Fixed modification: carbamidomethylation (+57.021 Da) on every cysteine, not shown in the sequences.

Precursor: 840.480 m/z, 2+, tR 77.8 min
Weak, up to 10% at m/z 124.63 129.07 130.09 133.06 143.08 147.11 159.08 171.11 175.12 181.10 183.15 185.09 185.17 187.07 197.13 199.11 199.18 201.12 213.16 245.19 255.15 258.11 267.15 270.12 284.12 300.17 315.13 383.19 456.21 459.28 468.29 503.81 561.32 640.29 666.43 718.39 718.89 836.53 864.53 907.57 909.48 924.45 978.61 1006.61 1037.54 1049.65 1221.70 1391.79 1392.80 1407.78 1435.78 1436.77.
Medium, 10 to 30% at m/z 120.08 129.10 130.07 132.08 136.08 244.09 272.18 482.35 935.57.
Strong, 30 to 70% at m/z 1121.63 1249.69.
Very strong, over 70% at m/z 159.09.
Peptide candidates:
1. VLLRPSPTAADQWIL (very strong)
Elemental formula: C78H126N20O21; Cleavages seen: 9 of 14; Measured neutral mass: 1678.945 Da
Annotation: {"143.08": "int AA", "159.09": "Imm-W", "171.11": "int PT-CO", "181.10": "int PT-H2O", "185.09": "int PS", "185.17": "a2", "187.07": "int AD", "199.11": "int PT", "213.16": "b2", "244.09": "int DQ", "245.19": "y2", "258.11": "int AAD", "272.18": "int WI-CO", "300.17": "int WI", "315.13": "int ADQ", "383.19": "int PSPT", "456.21": "int PTAAD", "459.28": "b9-H2O²⁺", "468.29": "b9²⁺", "482.35": "b4", "503.81": "b10²⁺", "561.32": "b11²⁺", "666.43": "b6", "718.39": "b13²⁺", "718.89": "b13²⁺+i", "864.53": "b8", "907.57": "a9", "935.57": "b9", "978.61": "a10", "1006.61": "b10", "1121.63": "b11", "1221.70": "a12", "1249.69": "b12", "1407.78": "a13", "1435.78": "b13"}

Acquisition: The digesting enzyme was trypsin. Spectra were acquired by HCD fragmentation; the instrument was Q Exactive.